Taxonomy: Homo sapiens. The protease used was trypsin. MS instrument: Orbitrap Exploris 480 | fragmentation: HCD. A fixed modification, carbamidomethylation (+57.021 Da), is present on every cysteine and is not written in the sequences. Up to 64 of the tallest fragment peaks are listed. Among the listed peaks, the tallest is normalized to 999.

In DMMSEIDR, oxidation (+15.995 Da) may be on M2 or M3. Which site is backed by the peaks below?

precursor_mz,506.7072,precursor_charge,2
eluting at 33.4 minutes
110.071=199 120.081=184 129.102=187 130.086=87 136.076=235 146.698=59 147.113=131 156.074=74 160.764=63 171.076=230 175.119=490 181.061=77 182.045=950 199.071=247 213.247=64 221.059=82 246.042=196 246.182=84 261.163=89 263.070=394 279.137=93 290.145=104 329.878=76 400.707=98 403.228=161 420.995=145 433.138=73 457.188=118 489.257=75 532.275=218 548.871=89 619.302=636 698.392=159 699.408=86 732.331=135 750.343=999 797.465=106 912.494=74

Modified at M2: DM(+15.99)MSEIDR. Looking at b2 at 263.070 and y6 at 750.343, the match is with M2, not with M3.

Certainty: secure
Peak assignments: 750.343: y6 | 619.302: y5 | 175.119: y1 | 263.070: b2 | 199.071: b2-CH4SO | 532.275: y4 | 403.228: y3 | 732.331: y6-H2O | 290.145: y2